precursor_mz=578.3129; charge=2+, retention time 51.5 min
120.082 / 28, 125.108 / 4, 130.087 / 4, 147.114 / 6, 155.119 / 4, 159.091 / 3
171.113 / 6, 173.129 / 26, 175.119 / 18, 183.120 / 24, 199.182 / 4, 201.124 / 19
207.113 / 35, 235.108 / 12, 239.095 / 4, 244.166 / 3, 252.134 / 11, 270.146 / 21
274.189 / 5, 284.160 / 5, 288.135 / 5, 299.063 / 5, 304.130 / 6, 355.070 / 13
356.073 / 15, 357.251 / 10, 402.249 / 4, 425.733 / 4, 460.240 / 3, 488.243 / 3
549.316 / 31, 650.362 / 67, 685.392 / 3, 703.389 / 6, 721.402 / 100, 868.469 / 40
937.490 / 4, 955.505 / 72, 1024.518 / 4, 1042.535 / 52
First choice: LSSFATFQVR 0.99
Mods: none
Formula: C53H82N14O15
Calculated monoisotopic mass: 1154.6084 Da
Share of listed intensity explained: 79%
Cleavages seen: 9 of 9
From protein: Integration host factor subunit alpha (ihfA, Q57DX3)
Protein positions: 49-58
Taxon: Brucella abortus
Neutral mass: 1154.611 Da
Residues the ladder does not order: none
Fragment assignments:
- imm(F), 120.082
- a2+, 173.129
- y1+, 175.119
- b2+, 201.124
- internal-SF-CO, 207.113
- internal-SF, 235.108
- b3-H2O+, 270.146
- y2+, 274.189
- y3+, 402.249
- y7-H2O++, 425.733
- y4+, 549.316
- y5+, 650.362
- y6-H2O+, 703.389
- y6+, 721.402
- y7+, 868.469
- y8-H2O+, 937.490
- y8+, 955.505
- y9-H2O+, 1024.518
- y9+, 1042.535

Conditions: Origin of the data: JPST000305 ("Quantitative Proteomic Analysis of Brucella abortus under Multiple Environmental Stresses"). Origin (species): Brucella abortus. Cells were washed, sonicated in lysis buffer, then proteins were reduced, alkylated and trypsin-digested in solution. Nano-LC C18, 195 min gradient, Q Exactive HF, data-dependent top-15 HCD, label-free quantification with Proteome Discoverer/SEQUEST. Sample details: strain: 104-M; material: cells. Proteolysis: trypsin.